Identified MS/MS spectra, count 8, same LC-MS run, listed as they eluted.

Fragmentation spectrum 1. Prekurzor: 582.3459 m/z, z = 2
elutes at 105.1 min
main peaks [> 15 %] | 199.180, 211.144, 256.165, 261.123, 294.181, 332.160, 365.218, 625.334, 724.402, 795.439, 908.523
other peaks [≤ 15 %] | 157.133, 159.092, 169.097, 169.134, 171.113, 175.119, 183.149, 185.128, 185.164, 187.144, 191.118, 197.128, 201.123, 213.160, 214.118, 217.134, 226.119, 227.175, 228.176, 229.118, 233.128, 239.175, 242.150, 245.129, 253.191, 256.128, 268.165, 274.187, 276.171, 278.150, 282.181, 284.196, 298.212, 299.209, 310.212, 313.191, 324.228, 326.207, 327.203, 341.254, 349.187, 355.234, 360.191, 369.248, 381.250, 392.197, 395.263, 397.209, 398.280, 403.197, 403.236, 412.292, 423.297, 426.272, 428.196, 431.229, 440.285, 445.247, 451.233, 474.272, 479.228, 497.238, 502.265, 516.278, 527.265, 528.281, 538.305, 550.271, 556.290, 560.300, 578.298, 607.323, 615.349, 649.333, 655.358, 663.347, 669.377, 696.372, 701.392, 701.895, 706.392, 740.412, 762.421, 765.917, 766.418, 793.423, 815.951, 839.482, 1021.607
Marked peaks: 294.181 y2 +FK, 365.218 y3 +A, 528.281 y4 +Y, 625.334 y5 +P, 724.402 y6 +V, 795.439 y7 +A, 908.523 y8 +L, 1021.607 y9 +L, 256.165 b3 +AAL, 369.248 b4 +L, 440.285 b5 +A, 276.171 y2-H2O, 341.254 a4, 412.292 a5, 169.134 internal VP-CO, 171.113 internal AV, 197.128 internal VP, 199.180 internal LL-CO, 227.175 internal LL, 233.128 internal PY-CO, 261.123 internal PY, 268.165 internal AVP, 284.196 internal LAV, 298.212 internal ALL, 332.160 internal PYA, 360.191 internal VPY, 381.250 internal LAVP, 431.229 internal AVPY, 479.228 internal PYAF
Rank 1: AALLAVPYAFK
Confidence: 0.99
Further peaks fit a co-eluting peptide: LAKPGAMAVLPASPFFK (3+), giving 185.128 b2, 538.305 y4, 669.377 b7, 696.372 y6, 740.412 b8, 793.423 y7, 839.482 b9

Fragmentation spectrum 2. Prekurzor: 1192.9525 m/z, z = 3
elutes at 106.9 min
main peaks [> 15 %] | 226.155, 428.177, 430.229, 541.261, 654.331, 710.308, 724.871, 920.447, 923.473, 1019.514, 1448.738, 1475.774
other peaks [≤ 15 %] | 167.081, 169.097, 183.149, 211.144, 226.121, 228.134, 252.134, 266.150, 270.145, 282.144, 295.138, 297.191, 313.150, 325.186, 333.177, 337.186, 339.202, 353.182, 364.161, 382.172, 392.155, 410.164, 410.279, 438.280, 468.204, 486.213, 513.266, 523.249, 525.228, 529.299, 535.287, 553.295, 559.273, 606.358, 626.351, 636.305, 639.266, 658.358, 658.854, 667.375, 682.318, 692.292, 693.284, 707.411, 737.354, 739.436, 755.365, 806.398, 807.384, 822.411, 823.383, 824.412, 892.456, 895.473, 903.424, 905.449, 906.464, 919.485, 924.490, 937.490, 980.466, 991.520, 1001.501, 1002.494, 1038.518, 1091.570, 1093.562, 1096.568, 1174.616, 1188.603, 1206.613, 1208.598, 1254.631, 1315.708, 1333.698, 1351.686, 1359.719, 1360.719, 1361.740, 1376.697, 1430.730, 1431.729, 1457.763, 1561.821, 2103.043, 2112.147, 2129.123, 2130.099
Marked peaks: 333.177 y3 +KAD, 430.229 y4 +P, 529.299 y5 +V, 739.436 y7 +PL, 1096.568 y11, 1254.631 y13 +SA, 1351.686 y14 +P, 1448.738 y15 +P, 724.871 y15^2+, 1561.821 y16 +L, 895.473 y18^2+ +DL, 606.358 b7, 707.411 b8 +T, 923.473 b10 +SE, 1091.570 b12 +PA, 1376.697 b15 +TPS, 1475.774 b16 +V, 2129.123 b23, 1430.730 y15-H2O, 1431.729 y15-NH3, 1174.616 b13-H2O, 1457.763 b16-H2O, 169.097 internal PA, 183.149 internal LP-CO, 211.144 internal LP, 226.155 internal PK, 252.134 internal PAT-H2O, 266.150 internal PAP, 270.145 internal PAT, 282.144 internal PPS, 297.191 internal PKA, 313.150 internal PAGS, 325.186 internal GVPA, 337.186 internal PAPA, 353.182 internal PPSA, 428.177 internal PAGSD, 525.228 internal PPSAGD, 541.261 internal PAGSDL, 553.295 internal PATPSV
Rank 1: LGVPAPATSEPATPSVPAGSDLLPPSAGDNAPLVPKAD
Confidence: 0.90

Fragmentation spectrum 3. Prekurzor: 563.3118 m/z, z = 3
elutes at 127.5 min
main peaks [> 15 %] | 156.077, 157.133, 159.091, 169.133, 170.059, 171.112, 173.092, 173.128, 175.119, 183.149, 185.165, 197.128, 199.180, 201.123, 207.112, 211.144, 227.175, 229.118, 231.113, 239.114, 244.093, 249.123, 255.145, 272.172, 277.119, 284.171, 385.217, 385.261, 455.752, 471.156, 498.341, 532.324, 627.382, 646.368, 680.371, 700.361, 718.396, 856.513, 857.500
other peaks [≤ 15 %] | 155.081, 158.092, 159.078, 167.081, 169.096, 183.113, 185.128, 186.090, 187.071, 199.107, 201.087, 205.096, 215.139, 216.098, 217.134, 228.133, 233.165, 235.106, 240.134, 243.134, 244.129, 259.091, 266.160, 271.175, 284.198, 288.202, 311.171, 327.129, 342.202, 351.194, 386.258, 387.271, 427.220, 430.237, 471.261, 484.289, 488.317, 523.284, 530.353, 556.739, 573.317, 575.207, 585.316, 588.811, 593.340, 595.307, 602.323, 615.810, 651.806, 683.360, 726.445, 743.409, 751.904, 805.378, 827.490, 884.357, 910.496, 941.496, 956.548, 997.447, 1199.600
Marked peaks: 175.119 y1 +R, 272.172 y2 +P, 385.261 y3 +I, 498.341 y4 +L, 627.382 y5 +E, 726.445 y6 +V, 827.490 y7 +T, 956.548 y8 +E, 227.175 b2 +LL, 342.202 b3 +D, 585.316 b6 +SGV, 158.092 y1-NH3, 255.145 y2-NH3, 199.180 a2, 244.129 internal SGV
Rank 1: LLDSGVFETVELIPR
Confidence: 0.99

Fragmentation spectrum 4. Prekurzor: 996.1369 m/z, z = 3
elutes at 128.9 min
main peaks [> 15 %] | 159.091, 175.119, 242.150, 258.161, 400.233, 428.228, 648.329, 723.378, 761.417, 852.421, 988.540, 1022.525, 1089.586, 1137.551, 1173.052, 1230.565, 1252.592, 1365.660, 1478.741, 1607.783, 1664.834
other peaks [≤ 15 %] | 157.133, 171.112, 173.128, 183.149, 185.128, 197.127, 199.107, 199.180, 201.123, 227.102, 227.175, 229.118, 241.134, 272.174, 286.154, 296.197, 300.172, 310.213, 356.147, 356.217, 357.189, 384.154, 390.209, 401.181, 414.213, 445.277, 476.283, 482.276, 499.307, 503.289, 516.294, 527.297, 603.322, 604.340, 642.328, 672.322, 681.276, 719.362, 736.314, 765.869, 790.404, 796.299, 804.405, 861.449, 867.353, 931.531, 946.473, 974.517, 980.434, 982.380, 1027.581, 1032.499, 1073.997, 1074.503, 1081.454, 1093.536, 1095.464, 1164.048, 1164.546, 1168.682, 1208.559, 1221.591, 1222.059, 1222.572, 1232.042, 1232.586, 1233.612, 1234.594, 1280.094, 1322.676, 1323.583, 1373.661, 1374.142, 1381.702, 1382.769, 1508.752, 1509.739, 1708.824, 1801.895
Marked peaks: 175.119 y1 +R, 390.209 y3 +SQ, 503.289 y4 +L, 723.378 y6 +GY, 852.421 y7 +E, 1022.525 y9 +GL, 1137.551 y10 +D, 1252.592 y11 +D, 1365.660 y12 +I, 1478.741 y13 +I, 1664.834 y14 +W, 1801.895 y15 +H, 1073.997 y18^2+ +GC(cam)Q, 1173.052 y20^2+ +PT, 1230.565 y21^2+ +D, 1280.094 y22^2+ +V, 242.150 b3 +AGI, 428.228 b4 +W, 527.297 b5 +V, 642.328 b6 +D, 286.154 y2-NH3, 1164.048 y20-H2O^2+, 1164.546 y20-NH3^2+, 1222.059 y21-NH3^2+, 400.233 a4, 171.112 internal GI, 173.128 internal LS-CO, 199.107 internal PT, 199.180 internal II-CO, 201.123 internal LS, 227.175 internal II, 229.118 internal ID, 272.174 internal IW-CO, 300.172 internal IW, 357.189 internal GIW, 401.181 internal WVD, 681.276 internal PTGC(cam)QH, 159.091 W immonium, 1074.503 y18^2+ M+1
Rank 1: AGIWVDPTGC(cam)QHWIIDDGLEGYLSQR
Confidence: 0.90

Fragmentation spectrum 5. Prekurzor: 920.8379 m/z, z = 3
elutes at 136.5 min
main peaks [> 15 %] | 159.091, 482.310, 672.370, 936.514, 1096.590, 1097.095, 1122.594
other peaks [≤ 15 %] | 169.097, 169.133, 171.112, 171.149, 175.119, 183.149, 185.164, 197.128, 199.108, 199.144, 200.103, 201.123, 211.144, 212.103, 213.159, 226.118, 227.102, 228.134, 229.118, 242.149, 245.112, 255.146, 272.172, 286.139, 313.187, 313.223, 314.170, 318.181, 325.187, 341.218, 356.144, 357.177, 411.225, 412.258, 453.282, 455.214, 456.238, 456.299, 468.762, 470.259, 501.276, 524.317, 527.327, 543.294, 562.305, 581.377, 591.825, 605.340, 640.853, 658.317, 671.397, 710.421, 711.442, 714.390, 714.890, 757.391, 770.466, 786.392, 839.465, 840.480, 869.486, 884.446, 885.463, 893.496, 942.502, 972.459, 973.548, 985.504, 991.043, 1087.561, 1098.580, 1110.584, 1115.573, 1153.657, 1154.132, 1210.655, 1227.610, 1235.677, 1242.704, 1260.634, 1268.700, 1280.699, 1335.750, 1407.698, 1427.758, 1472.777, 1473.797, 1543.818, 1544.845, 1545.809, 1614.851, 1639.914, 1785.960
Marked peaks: 175.119 y1 +R, 456.299 y4 +PLA, 527.327 y5 +A, 711.442 y7 +AL, 840.480 y8 +E, 1153.657 y11 +KNA, 1268.700 y12 +D, 1472.777 y14 +GF, 1543.818 y15 +A, 1614.851 y16 +A, 942.502 y19^2+ +VGL, 991.043 y20^2+ +P, 1096.590 y22^2+ +PN, 1210.655 y24^2+ +DL, 171.112 b2 +VA, 228.134 b3 +G, 341.218 b4 +L, 456.238 b5 +D, 313.223 a4, 1097.095 y22^2+ M+1
Rank 1: VAGLDLPNPVGLAAGFDKNAEALAPLAR
Confidence: 0.99
Further peaks fit a co-eluting peptide: VLQAMDVKGPAVAFVLWPEEVPLPR (3+), giving 213.159 b2, 272.172 y2, 482.310 y4, 543.294 b5, 581.377 y5, 658.317 b6, 710.421 y6, 757.391 b7, 936.514 y8, 1122.594 y9, 1235.677 y10, 1280.699 b13, 1427.758 b14, 1639.914 b16

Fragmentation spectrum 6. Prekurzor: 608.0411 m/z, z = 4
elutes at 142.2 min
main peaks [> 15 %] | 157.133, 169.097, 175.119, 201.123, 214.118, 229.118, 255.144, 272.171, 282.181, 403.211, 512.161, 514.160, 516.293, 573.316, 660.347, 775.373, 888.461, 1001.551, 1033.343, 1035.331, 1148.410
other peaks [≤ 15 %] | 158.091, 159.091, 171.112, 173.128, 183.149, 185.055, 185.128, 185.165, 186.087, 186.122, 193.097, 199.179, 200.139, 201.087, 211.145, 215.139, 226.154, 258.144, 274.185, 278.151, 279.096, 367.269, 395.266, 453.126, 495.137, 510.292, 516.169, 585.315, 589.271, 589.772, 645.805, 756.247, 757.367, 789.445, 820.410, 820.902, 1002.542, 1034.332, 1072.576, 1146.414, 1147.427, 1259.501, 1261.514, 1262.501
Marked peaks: 175.119 y1 +R, 272.171 y2 +P, 403.211 y3 +M, 516.293 y4 +L, 186.087 b2 +QG, 255.144 y2-NH3, 158.091 a2
Rank 1: QGLLESM(ox)REFC(cam)EFRNLMPR
Confidence: 0.90

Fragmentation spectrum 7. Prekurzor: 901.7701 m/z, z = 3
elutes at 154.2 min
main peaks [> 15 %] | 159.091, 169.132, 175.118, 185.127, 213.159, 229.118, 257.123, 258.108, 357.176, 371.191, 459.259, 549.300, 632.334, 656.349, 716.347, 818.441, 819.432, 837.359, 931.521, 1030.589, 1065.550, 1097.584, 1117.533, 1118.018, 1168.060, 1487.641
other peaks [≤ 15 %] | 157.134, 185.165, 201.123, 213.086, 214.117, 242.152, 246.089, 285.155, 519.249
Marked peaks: 175.118 y1 +R, 519.249 y4 +ENT, 632.334 y5 +I, 818.441 y7 +SV, 931.521 y8 +I, 1030.589 y9 +V, 1117.533 y19^2+, 258.108 b3 +AAD, 371.191 b4 +L, 1487.641 b14, 837.359 b15^2+ +W, 185.165 internal LV-CO, 201.123 internal IS, 213.159 internal LV, 229.118 internal DL, 246.089 internal MN, 357.176 internal IEN, 159.091 W immonium
Rank 1: AADLVDDAADREMNWVISVIENTR
Confidence: 0.90

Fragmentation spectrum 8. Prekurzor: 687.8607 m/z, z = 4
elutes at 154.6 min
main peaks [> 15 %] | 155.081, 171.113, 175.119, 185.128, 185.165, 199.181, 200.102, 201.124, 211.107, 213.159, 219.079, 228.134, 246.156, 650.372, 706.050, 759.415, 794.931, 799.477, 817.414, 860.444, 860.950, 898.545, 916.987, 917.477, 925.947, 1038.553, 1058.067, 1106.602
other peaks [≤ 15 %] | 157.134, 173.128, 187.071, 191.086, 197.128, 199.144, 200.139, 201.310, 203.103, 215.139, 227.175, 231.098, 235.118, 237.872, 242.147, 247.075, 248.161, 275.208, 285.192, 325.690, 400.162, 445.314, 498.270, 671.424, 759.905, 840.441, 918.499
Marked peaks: 275.208 y2 +KK, 445.314 y4 +AV, 759.415 y15^2+, 794.931 y16^2+ +A, 860.444 y17^2+ +M, 916.987 y18^2+ +L, 228.134 b2 +VQ, 211.107 b2-NH3, 200.139 a2, 860.950 y17^2+ M+1
Rank 1: VQMDTVELLMAAGKDITEDATAAVKK
Confidence: 0.90

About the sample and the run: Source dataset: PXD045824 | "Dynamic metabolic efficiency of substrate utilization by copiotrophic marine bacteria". The study covers Alteromonas macleodii and Ruegeria pomeroyi DSS-3. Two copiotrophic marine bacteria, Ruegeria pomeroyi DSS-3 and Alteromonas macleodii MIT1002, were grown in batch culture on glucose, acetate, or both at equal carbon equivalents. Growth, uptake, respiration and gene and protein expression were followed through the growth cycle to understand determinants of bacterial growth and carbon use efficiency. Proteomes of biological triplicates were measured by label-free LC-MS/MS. Recorded for this sample: strain: DSS-3; material: cells; medium: glucose + acetate. Digestion of the proteins employed trypsin. Instrument used: Orbitrap Fusion.